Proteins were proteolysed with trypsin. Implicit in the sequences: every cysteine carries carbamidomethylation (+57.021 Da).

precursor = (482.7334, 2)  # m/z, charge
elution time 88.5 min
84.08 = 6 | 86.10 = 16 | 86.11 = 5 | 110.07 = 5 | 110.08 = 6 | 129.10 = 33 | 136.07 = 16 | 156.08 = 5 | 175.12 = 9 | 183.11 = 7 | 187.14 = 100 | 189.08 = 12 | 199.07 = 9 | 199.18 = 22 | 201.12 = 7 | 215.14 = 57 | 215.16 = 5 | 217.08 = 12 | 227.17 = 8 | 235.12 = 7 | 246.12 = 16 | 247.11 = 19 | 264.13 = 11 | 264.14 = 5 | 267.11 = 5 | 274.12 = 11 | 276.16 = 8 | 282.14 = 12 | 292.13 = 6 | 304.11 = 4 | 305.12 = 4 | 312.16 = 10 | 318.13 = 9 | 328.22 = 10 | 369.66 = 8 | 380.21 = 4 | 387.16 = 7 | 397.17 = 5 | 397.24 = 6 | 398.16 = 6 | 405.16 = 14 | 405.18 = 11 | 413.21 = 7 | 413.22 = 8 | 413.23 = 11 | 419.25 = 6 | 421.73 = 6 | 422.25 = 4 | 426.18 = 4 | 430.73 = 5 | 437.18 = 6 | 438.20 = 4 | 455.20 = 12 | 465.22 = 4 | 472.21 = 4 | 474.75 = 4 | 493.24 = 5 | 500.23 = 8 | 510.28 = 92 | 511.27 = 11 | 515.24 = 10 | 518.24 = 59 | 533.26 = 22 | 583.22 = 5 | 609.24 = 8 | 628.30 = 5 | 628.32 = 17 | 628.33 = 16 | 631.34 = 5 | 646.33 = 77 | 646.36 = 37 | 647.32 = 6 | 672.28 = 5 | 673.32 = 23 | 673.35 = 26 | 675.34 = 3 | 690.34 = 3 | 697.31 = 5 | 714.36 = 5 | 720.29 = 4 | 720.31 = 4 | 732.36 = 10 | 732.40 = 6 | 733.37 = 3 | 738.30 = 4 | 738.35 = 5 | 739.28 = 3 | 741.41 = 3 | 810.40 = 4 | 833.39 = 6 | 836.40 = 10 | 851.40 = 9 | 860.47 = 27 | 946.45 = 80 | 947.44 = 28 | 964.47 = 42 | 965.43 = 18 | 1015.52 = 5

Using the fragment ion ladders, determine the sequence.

The precursor m/z of 482.7334 at charge 2+ translates to a neutral mass of 963.452 Da.

y ions: C-terminus first, starting mass water plus a proton (19.018):
y1 175.12: +156.10 = R
y2 276.16: +101.04 = T
y3 413.22: +137.06 = H
y4 510.28: +97.06 = P
y5 673.35: +163.07 = Y
y6 836.40: +163.05 = Y
Remaining mass between the last y ion and MH+: 128.06 = Q

We read the b series from the N-terminus, starting from a proton (1.007):
b2 292.13: +291.12 = maybe Q + Y; order not shown
b3 455.20: +163.07 = Y

The peptide matched here is QYYPHTR; its mass is calculated as 963.456 Da.

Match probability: 0.99
Peak identities:
510.28 y4
673.35 y5
136.07 imm(Y)
455.20 b3
264.13 a2
274.12 b2-H2O
836.40 y6
175.12 y1
413.22 y3
276.16 y2
292.13 b2
437.18 b3-H2O
672.28 b5-NH3
493.24 y4-NH3
110.07 imm(H)